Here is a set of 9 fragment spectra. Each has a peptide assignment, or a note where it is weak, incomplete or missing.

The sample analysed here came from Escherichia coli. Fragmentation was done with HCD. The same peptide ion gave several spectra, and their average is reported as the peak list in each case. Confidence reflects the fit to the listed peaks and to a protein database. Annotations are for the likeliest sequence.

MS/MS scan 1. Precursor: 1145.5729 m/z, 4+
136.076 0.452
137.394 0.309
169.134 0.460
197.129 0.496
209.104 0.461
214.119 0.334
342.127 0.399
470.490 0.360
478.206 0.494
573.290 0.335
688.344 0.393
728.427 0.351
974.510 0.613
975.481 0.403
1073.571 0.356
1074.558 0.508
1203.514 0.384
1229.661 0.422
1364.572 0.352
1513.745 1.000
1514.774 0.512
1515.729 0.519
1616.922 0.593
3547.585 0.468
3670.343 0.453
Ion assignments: 728.43 y_7, 974.51 y_9, 1073.57 y_10, 1513.75 y_14, 478.21 b_4, 688.34 b_6, 1229.66 b_11, 342.13 PED internal, 136.08 imm(Y)
Possible sequences:
1) YWGAPIPMVTLEDGTVM[Oxidation]PTPDDQLPVILPEDVVMDGINSPIK (35%)
2) YWGAPIPM[Oxidation]VTLEDGTVMPTPDDQLPVILPEDVVMDGINSPIK (25%)
3) other (40%)
Same sequence; the site is what is uncertain.

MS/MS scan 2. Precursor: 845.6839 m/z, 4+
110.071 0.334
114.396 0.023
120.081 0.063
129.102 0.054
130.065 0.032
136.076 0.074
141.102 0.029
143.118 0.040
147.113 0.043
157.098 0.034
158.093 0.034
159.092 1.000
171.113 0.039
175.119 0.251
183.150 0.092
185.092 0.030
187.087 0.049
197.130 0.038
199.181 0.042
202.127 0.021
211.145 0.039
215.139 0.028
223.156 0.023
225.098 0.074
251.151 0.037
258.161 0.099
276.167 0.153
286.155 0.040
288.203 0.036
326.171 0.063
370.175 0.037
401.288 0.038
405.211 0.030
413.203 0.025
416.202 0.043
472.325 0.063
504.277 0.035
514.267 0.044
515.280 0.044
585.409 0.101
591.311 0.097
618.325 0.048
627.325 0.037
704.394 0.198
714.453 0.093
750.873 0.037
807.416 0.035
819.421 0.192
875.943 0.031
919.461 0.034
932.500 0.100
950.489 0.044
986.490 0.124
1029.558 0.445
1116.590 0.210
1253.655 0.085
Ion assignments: 175.12 y_1, 276.17 y_2, 405.21 y_3, 504.28 y_4, 591.31 y_5, 704.39 y_6, 819.42 y_7, 932.50 y_8, 1029.56 y_9, 515.28 y_9++, 1116.59 y_10, 1253.66 y_11, 627.33 y_11++, 986.49 y_18++, 158.09 y_1-NH3, 618.33 y_11-H2O++, 129.10 VG-CO internal, 143.12 VA-CO internal, 157.10 VG internal, 171.11 VA internal, 183.15 PI-CO internal, 185.09 SP internal, 211.15 PI internal, 223.16 LH-CO internal, 225.10 HS internal, 251.15 LH internal, 258.16 WV-CO internal, 286.16 WV internal, 326.17 PID internal, 413.20 SPID internal, 514.27 DLWV internal, 110.07 imm(H), 159.09 imm(W)
Possible sequences:
1) DIVGK[Biotin]RDLWVASSC[Carbamidomethyl]SLLHSPIDLSVETR (90%)
Calculated monoisotopic mass: 3378.7064 Da

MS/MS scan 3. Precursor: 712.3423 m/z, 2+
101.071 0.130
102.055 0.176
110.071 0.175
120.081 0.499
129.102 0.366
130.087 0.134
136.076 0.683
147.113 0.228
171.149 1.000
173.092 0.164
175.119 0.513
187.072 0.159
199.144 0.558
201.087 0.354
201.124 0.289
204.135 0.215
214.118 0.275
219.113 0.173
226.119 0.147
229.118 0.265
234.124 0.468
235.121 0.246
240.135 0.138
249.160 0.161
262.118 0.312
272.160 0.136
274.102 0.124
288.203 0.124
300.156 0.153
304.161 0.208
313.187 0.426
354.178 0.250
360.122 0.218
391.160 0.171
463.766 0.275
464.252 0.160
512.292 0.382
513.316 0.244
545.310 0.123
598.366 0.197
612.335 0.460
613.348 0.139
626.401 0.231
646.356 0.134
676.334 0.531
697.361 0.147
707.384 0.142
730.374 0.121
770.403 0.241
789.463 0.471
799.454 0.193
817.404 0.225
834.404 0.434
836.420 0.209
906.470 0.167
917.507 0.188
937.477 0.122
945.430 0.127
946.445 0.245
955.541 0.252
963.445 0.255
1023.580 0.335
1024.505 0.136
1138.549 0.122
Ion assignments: 147.11 y_1, 204.14 y_2, 464.25 y_4, 676.33 y_6, 834.40 y_8, 963.45 y_9, 199.14 b_2, 129.10 y_1-H2O, 130.09 y_1-NH3, 612.34 y_6-CH4SO, 770.40 y_8-CH4SO, 945.43 y_9-H2O, 171.15 a_2, 360.12 PDM[Oxidation] internal, 102.06 imm(E), 120.08 imm(F), 613.35 y_6-CH4SO M+1
Possible sequences:
1) VVN[Deamidated]FEGTPDM[Oxidation]IGK (99%)
Calculated monoisotopic mass: 1422.6701 Da

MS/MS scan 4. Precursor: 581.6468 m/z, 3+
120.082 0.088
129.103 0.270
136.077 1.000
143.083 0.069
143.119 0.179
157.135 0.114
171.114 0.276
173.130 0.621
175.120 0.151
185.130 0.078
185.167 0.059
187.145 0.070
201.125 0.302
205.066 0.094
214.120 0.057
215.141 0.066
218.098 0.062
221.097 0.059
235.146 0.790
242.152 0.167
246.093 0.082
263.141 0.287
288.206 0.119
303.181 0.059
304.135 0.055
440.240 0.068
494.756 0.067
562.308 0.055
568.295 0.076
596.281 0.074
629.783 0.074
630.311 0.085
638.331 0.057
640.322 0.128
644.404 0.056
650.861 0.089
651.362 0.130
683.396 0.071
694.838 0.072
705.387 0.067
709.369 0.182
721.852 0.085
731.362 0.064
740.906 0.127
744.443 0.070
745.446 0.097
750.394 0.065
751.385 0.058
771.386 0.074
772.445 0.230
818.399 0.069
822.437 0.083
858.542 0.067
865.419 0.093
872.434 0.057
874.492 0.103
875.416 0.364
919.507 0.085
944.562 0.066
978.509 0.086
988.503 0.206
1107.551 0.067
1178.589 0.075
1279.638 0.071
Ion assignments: 221.10 y_2, 562.31 y_5, 772.45 y_7, 705.39 y_13++, 740.91 y_14++, 822.44 y_15++, 263.14 b_2, 235.15 a_2, 683.40 PLKVNM internal, 136.08 imm(Y)
Possible sequences:
1) VYAAQSTHLPLKVNMA (90%)
Calculated monoisotopic mass: 1741.9185 Da

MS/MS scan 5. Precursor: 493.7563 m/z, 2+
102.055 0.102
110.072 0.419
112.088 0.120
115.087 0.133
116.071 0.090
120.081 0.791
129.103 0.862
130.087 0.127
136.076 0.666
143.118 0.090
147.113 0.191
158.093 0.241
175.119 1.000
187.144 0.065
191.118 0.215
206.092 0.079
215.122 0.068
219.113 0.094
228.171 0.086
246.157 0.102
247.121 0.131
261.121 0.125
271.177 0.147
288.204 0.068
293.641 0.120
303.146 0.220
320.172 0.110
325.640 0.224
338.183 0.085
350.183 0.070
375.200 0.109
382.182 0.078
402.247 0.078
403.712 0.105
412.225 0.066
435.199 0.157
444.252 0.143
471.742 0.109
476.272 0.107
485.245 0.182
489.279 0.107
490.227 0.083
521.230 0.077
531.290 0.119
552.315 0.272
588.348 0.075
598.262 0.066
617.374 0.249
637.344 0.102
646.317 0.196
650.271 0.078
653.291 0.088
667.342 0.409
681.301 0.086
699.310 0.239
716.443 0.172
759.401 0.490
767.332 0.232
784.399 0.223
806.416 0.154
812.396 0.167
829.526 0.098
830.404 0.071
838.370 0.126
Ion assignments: 175.12 y_1, 288.20 y_2, 552.32 y_4, 667.34 y_5, 412.23 y_6++, 320.17 b_2, 435.20 b_3, 598.26 b_4, 699.31 b_5, 812.40 b_6, 158.09 y_1-NH3, 271.18 y_2-NH3, 806.42 y_6-NH3, 403.71 y_6-NH3++, 303.15 b_2-NH3, 681.30 b_5-H2O, 784.40 a_6, 485.25 parent-NH3++, 112.09 imm(R-NH3), 136.08 imm(Y)
Possible sequences:
1) YRDYTLR (99%)
Calculated monoisotopic mass: 985.4981 Da

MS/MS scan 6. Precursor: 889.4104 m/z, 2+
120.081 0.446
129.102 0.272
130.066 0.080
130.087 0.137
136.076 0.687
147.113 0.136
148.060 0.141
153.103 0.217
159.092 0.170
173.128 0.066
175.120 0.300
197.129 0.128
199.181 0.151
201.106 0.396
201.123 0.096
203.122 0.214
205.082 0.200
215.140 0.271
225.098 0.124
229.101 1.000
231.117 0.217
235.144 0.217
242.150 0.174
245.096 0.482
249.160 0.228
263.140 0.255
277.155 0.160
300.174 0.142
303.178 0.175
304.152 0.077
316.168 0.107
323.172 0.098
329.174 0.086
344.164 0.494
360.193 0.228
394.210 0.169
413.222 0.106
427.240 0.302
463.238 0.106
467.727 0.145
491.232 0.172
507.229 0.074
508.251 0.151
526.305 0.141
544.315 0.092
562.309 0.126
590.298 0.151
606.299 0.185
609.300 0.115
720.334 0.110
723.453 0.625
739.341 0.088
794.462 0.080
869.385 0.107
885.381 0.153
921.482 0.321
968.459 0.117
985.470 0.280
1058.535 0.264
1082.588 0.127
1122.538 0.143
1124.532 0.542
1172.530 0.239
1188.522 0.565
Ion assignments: 148.06 y_1, 205.08 y_2, 304.15 y_3, 1188.52 y_12, 263.14 b_2, 360.19 b_3, 491.23 b_4, 590.30 b_5, 1124.53 y_12-CH4SO, 235.14 a_2, 463.24 a_4, 562.31 a_5, 136.08 imm(Y)
Possible sequences:
1) VYPMVPPGAANTEM[Oxidation]VGE (75%)
2) VYPM[Oxidation]VPPGAANTEMVGE (10%)
Same sequence; the site is what is uncertain.

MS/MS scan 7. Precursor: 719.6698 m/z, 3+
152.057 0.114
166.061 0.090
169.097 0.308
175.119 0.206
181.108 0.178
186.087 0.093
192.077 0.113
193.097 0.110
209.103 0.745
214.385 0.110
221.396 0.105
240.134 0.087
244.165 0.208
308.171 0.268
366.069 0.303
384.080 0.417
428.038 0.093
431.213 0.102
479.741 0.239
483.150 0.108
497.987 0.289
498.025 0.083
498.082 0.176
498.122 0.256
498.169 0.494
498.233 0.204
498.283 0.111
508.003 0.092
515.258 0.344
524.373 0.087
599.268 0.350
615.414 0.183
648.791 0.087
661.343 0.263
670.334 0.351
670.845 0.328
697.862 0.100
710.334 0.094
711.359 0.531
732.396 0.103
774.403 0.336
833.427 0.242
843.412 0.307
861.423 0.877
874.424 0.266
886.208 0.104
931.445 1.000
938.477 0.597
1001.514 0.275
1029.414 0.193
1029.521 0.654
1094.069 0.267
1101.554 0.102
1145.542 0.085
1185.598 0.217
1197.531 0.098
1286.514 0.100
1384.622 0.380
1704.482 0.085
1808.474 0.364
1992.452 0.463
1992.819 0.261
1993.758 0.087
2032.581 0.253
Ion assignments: 1029.41 y_8, 648.79 y_11++, 861.42 b_9, 431.21 b_9++, 479.74 b_10++, 1029.52 b_11, 515.26 b_11++, 1185.60 b_13, 711.36 y_6-H3PO4, 874.42 y_7-H3PO4, 931.45 y_8-H3PO4, 1101.55 y_10-H3PO4, 843.41 b_9-H2O, 833.43 a_9, 1001.51 a_11
Possible sequences:
1) YAGRPASASPAVGYMS[Phospho]VHQK (90%)
Calculated monoisotopic mass: 2155.9874 Da

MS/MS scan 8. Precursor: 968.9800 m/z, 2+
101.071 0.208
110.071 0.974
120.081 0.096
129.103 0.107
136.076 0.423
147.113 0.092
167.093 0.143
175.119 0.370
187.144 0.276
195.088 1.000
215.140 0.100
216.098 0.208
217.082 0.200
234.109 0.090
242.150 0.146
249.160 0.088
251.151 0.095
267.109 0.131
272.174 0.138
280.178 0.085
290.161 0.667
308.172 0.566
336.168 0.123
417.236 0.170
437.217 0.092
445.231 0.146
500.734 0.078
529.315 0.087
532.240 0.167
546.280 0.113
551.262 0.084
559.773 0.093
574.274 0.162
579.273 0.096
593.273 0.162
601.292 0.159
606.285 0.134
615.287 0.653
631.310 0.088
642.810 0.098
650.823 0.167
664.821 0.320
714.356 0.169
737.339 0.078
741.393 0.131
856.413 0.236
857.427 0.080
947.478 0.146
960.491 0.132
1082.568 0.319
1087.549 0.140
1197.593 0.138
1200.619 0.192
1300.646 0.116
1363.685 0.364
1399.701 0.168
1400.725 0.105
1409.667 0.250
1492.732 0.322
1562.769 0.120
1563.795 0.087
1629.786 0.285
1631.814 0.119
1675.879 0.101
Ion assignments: 532.24 y_4, 631.31 y_5, 1087.55 y_9, 1200.62 y_10, 1363.69 y_11, 1492.73 y_12, 1629.79 y_13, 195.09 b_2, 308.17 b_3, 445.23 b_4, 574.27 b_5, 737.34 b_6, 290.16 b_3-H2O, 167.09 a_2, 280.18 a_3, 417.24 a_4, 546.28 a_5, 242.15 LQ internal, 251.15 LH internal, 267.11 HE internal, 437.22 GLHE internal, 101.07 imm(Q), 110.07 imm(H), 136.08 imm(Y)
Possible sequences:
1) HGLHEYLQTQVVYLQS plus a sodium ion in place of a proton (+21.982 Da), site not determined (99%)

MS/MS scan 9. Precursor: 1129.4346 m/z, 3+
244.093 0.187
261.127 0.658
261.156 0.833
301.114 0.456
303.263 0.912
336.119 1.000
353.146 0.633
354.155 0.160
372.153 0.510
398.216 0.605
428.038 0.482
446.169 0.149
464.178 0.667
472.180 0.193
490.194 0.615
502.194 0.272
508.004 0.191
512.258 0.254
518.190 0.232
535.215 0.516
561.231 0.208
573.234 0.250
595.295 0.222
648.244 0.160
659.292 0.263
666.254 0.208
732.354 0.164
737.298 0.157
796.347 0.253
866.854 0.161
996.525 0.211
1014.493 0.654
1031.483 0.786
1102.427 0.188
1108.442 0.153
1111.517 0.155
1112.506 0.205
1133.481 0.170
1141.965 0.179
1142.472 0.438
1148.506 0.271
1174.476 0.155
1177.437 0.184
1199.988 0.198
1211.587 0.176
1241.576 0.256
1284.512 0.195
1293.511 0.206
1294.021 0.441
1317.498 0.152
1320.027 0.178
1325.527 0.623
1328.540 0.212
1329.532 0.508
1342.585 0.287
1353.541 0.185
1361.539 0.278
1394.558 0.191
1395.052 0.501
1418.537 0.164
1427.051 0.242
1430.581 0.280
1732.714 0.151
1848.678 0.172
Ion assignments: 261.16 y_3, 398.22 y_4, 512.26 y_5, 659.29 y_6, 796.35 y_7, 1732.71 y_16, 866.85 y_16++, 1325.53 y_24++, 336.12 b_3, 464.18 b_4, 535.22 b_5, 666.25 b_6, 737.30 b_7, 1177.44 b_11, 1848.68 b_17, 595.30 y_6-CH4SO, 732.35 y_7-CH4SO, 1293.51 y_24-CH4SO++, 446.17 b_4-H2O, 518.19 b_5-NH3, 648.24 b_6-H2O, 301.11 GDQ internal, 372.15 GDQA internal, 1294.02 y_24-CH4SO++ M+1
Possible sequences:
1) YGDQAMAGMDHSQMMGHMGHGNMN[Deamidated]HM[Oxidation]NHGGK (50%)
2) YGDQAMAGMDHSQMMGHMGHGN[Deamidated]MNHM[Oxidation]NHGGK (30%)
3) other (20%)
Same sequence; the site is what is uncertain.